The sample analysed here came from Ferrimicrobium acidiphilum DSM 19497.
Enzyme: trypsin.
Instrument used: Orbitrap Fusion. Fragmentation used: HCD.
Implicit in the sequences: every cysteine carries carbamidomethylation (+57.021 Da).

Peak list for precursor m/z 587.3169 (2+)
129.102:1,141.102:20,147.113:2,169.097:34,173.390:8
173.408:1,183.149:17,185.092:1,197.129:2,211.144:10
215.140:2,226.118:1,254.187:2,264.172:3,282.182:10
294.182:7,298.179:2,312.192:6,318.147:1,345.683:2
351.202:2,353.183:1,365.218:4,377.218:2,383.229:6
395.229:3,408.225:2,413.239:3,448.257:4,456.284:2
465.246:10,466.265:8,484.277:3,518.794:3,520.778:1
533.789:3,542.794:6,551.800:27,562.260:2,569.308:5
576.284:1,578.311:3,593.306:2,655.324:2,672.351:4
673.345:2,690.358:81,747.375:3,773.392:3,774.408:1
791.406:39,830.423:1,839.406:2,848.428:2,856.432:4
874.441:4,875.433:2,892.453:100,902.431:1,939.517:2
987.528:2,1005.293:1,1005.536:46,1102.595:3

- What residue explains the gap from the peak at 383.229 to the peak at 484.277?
  For a gap of 101.048, the match is threonine (T), with residue mass 101.048.

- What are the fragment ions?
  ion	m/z
y1 +K	147.113
y2 +F	294.182
y3 +G	351.202
y4 +G	408.225
y5 +G	465.246
y6 +Q	593.306
y7 +P	690.358
y7^2+	345.683
y8 +T	791.406
y9 +T	892.453
y10 +I	1005.536
y11 +P	1102.595
y11^2+	551.800
b2 +AP	169.097
b3 +I	282.182
b4 +T	383.229
b5 +T	484.277
y1-H2O	129.102
y6-NH3	576.284
y8-H2O	773.392
y9-H2O	874.441
y9-NH3	875.433
y10-H2O	987.528
y11-H2O^2+	542.794
b3-H2O	264.172
b4-H2O	365.218
b5-H2O	466.265
a2	141.102
a3	254.187
a5	456.284
prec-H2O^2+	578.311
int PI-CO	183.149
int IT-H2O	197.129
int PI	211.144
int IT	215.140
int PQ	226.118
int PIT	312.192
int PITT	413.239

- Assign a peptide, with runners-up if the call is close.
  #1 APITTPQGGGFK, confident

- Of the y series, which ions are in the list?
  y1, y2, y3, y4, y5, y6, y7, y8, y9, y10 and y11.

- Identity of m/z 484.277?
  At m/z 484.277 the ion is b5, which denotes the first 5 residues (APITT), charge 1+.

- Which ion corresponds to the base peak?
  Assignment for m/z 892.453: y9, i.e. the last 9 residues (TTPQGGGFK), charge 1+.